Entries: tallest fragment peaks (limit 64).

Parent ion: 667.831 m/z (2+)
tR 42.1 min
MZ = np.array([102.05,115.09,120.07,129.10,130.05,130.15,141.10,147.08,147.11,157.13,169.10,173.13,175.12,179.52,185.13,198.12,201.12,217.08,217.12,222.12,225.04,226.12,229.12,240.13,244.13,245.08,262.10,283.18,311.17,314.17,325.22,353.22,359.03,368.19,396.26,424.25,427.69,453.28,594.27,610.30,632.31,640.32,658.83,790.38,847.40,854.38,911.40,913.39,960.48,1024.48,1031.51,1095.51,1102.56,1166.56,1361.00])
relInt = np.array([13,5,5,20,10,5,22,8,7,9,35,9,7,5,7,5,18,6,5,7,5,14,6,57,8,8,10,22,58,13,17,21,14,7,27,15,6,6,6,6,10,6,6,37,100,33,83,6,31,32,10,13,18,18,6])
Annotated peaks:
175.12	y1 +R
594.27	y5
854.38	y7 +PY
427.69	y7++
911.40	y8 +G
1024.48	y9 +I
1095.51	y10 +A
1166.56	y11 +A
632.31	y12++ +P
169.10	b2 +AP
240.13	b3 +A
311.17	b4 +A
424.25	b5 +I
790.38	y7-CH4SO
847.40	y8-CH4SO
960.48	y9-CH4SO
1102.56	y11-CH4SO
222.12	b3-H2O
141.10	a2
283.18	a4
396.26	a5
658.83	p-H2O++
157.13	internal AI-CO
185.13	internal AI
353.22	internal PAAI
Likeliest peptide: APAAIGPYSQGM(ox)R
Reliability: 0.99
Share of listed intensity explained: 72% | Cleavages seen: 8 of 12 | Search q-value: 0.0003 | Protein match: RidA family protein (GXM18_07245, A0ABX6J5C4) | Position in protein: 9-21 | Organism: Blautia producta | Measured neutral mass: 1333.647 Da | Order not shown by the fragments: P7-Y8, S9-M12

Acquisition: The sample originates from Blautia producta ATCC 27340 = DSM 2950. Sample conditions: strain: DSM 2950; genome: CP039126; material: cells; time: exponential phase; medium: YCFA; extract: low-molecular-weight fraction, basic depletion (ACN/TEAB). The protease used was trypsin. The fragments were produced by HCD.